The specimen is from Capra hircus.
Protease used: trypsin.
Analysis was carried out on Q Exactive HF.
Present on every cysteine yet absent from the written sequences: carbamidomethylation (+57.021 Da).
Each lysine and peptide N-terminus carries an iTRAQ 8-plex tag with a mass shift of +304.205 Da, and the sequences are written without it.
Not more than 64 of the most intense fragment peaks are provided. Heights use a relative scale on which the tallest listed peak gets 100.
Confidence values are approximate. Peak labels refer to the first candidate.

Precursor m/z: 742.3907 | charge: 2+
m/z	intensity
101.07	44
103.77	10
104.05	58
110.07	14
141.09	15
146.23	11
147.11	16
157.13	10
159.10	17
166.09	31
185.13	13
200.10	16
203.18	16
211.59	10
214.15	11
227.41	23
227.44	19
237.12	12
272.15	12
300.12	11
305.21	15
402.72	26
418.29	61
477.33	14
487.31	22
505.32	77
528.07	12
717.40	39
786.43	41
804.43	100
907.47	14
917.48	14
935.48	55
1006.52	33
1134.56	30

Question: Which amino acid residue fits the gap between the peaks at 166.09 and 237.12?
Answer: They sit 71.03 apart, and that matches alanine (A) (residue mass 71.04).

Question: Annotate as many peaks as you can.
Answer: y(1) +F 166.09, y(2) +A 237.12, b(1) +L 418.29, b(2) +S 505.32, b(4) +PD 717.40, b(5) +S 804.43, b(6) +M 935.48, b(7) +A 1006.52, b(8) +Q 1134.56, b(2)-H2O 487.31, b(5)-H2O 786.43, b(6)-H2O 917.48, a(2) 477.33, a(6) 907.47, LA-CO internal 157.13, LA internal 185.13, AQ internal 200.10, SPD internal 300.12, imm(Q) 101.07, imm(M) 104.05

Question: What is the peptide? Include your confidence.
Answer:
1. LSPDSMAQLAF 99%

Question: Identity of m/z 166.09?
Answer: m/z 166.09 = y(1); the last residue (F), charge 1+.

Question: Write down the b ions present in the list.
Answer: b1, b2, b4, b5, b6, b7 and b8.

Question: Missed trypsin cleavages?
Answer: Count: 0.